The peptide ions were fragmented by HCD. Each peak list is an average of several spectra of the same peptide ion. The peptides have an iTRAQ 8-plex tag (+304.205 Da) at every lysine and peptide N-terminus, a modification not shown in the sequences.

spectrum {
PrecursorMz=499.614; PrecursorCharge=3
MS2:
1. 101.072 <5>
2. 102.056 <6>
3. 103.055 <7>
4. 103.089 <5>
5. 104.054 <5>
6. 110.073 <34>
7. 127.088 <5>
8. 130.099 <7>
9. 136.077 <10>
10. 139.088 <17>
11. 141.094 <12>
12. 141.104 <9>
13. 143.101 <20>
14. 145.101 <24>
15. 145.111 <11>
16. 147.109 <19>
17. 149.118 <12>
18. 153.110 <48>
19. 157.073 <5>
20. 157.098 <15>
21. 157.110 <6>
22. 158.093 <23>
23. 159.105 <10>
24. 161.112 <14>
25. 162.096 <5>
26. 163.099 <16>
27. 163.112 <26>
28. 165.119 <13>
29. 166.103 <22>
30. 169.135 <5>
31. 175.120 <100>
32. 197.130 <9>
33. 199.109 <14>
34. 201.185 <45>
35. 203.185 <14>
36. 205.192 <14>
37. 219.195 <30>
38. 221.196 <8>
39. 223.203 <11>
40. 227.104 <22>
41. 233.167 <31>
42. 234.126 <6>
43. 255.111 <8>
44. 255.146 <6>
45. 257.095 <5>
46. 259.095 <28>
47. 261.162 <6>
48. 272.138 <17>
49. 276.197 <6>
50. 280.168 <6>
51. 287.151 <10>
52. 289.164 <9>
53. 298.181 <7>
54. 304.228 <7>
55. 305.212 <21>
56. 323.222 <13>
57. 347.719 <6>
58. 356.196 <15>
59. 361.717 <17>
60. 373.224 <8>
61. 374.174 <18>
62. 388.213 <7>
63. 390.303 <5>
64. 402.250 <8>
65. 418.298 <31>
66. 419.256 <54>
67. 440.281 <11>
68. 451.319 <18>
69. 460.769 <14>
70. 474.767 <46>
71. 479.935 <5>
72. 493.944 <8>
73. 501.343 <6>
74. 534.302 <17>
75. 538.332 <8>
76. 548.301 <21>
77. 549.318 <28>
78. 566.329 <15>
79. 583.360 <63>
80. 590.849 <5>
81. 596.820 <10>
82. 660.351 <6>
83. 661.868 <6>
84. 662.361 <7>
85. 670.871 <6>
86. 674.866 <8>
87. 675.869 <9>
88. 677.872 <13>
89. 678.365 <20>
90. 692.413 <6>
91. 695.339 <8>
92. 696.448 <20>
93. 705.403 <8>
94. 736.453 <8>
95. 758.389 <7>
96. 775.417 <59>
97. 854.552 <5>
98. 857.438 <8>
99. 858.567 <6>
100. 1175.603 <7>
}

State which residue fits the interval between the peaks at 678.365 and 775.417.
Peak-to-peak difference 97.052; matches proline (P), residue mass 97.053.

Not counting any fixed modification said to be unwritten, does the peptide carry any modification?
No, none to report.

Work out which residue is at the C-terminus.
R (arginine).

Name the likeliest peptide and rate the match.
NFRPEFINR (prob. 99%)

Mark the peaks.
* 102.056 = imm. E
* 157.110 = y1-H2O
* 158.093 = y1-NH3
* 175.120 = y1
* 272.138 = y2-NH3
* 289.164 = y2
* 305.212 = whole tag
* 361.717 = b3^2+
* 374.174 = int(PEF)
* 388.213 = y6^2+
* 402.250 = y3
* 419.256 = b1
* 474.767 = b5^2+
* 493.944 = prec-NH3^3+
* 538.332 = a2
* 548.301 = b6^2+
* 549.318 = y4
* 566.329 = b2
* 660.351 = y5-H2O
* 661.868 = b8^2+
* 662.361 = b8^2+ M+1
* 678.365 = y5
* 705.403 = b3-NH3
* 758.389 = y6-NH3
* 775.417 = y6

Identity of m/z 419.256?
The peak at m/z 419.256 belongs to b1, i.e. the first residue (N), charge 1+.

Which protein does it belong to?
Chaperone protein ClpB (clpB, P63284), residues 748 to 756.

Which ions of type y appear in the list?
y1, y2, y3, y4, y5 and y6.

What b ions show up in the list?
b1, b2, b3, b5, b6 and b8.